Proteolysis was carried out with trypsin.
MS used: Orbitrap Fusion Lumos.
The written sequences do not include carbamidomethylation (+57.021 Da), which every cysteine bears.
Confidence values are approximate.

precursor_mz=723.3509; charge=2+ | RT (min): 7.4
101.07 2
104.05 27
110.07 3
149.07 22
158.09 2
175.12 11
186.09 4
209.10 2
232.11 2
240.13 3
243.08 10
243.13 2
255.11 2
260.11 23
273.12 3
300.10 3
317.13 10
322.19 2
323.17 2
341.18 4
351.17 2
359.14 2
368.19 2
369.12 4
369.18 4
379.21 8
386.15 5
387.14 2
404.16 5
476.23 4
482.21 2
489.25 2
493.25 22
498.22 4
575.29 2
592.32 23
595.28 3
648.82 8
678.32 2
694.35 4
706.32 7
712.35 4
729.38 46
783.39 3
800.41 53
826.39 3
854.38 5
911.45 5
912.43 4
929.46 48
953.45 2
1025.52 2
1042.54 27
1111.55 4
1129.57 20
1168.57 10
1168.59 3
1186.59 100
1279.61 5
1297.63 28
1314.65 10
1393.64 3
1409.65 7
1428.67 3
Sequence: MQGSLEAHVNGFR 99%
Modifications: none; Precursor error: -0.6 ppm; Intensity explained: 85%; Bond coverage: 12 of 12; Observed mass: 1444.687 Da
Peak labels:
* 1186.59 = y11
* 800.41 = y7
* 929.46 = y8
* 729.38 = y6
* 1297.63 = y12-NH3
* 104.05 = Imm-M
* 1042.54 = y9
* 260.11 = b2
* 592.32 = y5
* 493.25 = y4
* 1129.57 = y10
* 175.12 = y1
* 317.13 = b3
* 243.08 = b2-NH3
* 1314.65 = y12
* 648.82 = y12-H2O^2
* 379.21 = y3
* 911.45 = y8-H2O
* 386.15 = b4-H2O
* 404.16 = b4
* 854.38 = b8
* 186.09 = int(QG)
* 1111.55 = y10-H2O
* 712.35 = y6-NH3
* 476.23 = y4-NH3
* 912.43 = y8-NH3
* 826.39 = a8
* 273.12 = int(QGS)
* 300.10 = b3-NH3
* 783.39 = y7-NH3
* 110.07 = Imm-H
* 1168.59 = y11-H2O
* 1025.52 = y9-NH3
* 255.11 = int(QGS-H2O)
* 101.07 = Imm-Q
* 953.45 = b9
* 575.29 = y5-NH3
* 243.13 = int(LE)
* 232.11 = a2
* 322.19 = y2
* 158.09 = y1-NH3
* 387.14 = b4-NH3
* 209.10 = int(AH)